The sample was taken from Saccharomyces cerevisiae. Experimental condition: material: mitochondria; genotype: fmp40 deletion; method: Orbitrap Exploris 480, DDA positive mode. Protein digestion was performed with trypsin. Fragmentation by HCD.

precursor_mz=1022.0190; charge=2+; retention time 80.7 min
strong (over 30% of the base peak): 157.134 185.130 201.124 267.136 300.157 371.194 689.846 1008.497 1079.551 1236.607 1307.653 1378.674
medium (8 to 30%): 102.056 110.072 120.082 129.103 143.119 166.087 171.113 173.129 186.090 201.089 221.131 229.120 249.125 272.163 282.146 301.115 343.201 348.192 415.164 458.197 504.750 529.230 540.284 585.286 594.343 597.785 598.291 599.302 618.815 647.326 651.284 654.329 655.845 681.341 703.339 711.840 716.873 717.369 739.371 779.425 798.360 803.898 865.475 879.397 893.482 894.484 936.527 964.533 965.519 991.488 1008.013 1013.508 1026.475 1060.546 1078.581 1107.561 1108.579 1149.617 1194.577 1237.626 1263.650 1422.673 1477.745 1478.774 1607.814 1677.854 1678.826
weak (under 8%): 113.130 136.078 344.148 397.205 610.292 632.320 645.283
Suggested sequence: AIDAPIFHVNANDVEAVTF (99%)
Molecular formula: C93H139N23O29; Monoisotopic mass: 2042.0109 Da; Precursor mass error: +6.1 ppm; Share of listed intensity explained: 57%; Bond coverage: 14 of 18; Organism: Saccharomyces cerevisiae; Measured neutral mass: 2042.023 Da; Peptide ends: one end was not made by the enzyme; Order not shown by the fragments: A1-I2, P5-H8
Fragment assignments:
- y1, 166.087
- y2, 267.136
- b2, 185.130
- b3, 300.157
- b4, 371.194
- b8, 865.475
- b9, 964.533
- b10, 1078.581
- b11, 1149.617
- b12, 1263.650
- b12^2, 632.320
- b13, 1378.674
- b13^2, 689.846
- b14, 1477.745
- b14^2, 739.371
- b15^2, 803.898
- b16, 1677.854
- y2-18, 249.125
- y3-18, 348.192
- b3-18, 282.146
- b10-18, 1060.546
- b13-17^2, 681.341
- a2, 157.134
- a3, 272.163
- a4, 343.201
- parent-17^2, 1013.508
- internal AV-28, 143.119
- internal AV, 171.113
- internal VT-28, 173.129
- internal NA, 186.090
- internal EA, 201.089
- internal VT, 201.124
- internal ID, 229.120
- internal AND, 301.115
- internal DVE, 344.148
- internal PIFHV, 594.343
- immonium E, 102.056
- immonium H, 110.072
- immonium F, 120.082